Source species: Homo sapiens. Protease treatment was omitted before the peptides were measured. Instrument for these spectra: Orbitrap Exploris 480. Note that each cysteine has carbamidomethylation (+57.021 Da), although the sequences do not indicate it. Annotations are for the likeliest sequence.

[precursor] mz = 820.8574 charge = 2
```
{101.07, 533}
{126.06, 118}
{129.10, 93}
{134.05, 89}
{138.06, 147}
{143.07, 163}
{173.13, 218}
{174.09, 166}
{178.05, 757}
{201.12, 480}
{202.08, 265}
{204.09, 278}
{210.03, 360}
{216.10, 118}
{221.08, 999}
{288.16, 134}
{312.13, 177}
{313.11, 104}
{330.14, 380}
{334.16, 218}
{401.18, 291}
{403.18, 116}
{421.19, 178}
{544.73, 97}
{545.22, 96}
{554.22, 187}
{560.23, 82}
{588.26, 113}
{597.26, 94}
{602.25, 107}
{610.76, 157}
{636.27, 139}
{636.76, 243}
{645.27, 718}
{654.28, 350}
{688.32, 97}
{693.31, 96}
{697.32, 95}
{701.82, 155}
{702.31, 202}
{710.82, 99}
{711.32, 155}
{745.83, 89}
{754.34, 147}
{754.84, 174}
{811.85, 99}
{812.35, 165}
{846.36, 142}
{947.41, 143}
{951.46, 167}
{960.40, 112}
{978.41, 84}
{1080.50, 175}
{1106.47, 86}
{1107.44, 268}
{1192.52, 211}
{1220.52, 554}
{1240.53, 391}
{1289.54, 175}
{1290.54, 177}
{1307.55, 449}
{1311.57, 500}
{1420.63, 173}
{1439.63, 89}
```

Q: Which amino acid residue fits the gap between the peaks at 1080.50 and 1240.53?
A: Subtraction gives 160.03, which matches the residue mass of cysteine (C) with carbamidomethylation (160.03).

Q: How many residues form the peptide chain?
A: The peptide has 14 residues.

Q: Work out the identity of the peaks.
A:
- 134.05: y(1)
- 221.08: y(2)
- 334.16: y(3)
- 421.19: y(4)
- 951.46: y(8)
- 1080.50: y(9)
- 1240.53: y(10)
- 1311.57: y(11)
- 1439.63: y(12)
- 202.08: b(2)
- 330.14: b(3)
- 401.18: b(4)
- 846.36: b(7)
- 947.41: b(8)
- 1107.44: b(9)
- 554.22: b(9)^2
- 1220.52: b(10)
- 610.76: b(10)^2
- 1307.55: b(11)
- 654.28: b(11)^2
- 1420.63: b(12)
- 710.82: b(12)^2
- 754.34: b(13)^2
- 403.18: y(4)-18
- 312.13: b(3)-18
- 313.11: b(3)-17
- 602.25: b(10)-17^2
- 1289.54: b(11)-18
- 1290.54: b(11)-17
- 645.27: b(11)-18^2
- 701.82: b(12)-18^2
- 702.31: b(12)-17^2
- 745.83: b(13)-17^2
- 174.09: a(2)
- 1192.52: a(10)
- 811.85: precursor-18^2
- 812.35: precursor-17^2
- 173.13: internal LS-28
- 201.12: internal LS
- 216.10: internal SQ
- 288.16: internal SLS
- 101.07: imm Q
- 711.32: b(12)^2 13C
- 754.84: b(13)^2 13C

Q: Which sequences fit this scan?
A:
  NSQACERTCLSLSD [99%]

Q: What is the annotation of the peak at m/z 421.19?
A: The annotation at m/z 421.19 is y(4), which stands for the last 4 residues (SLSD), charge 1+.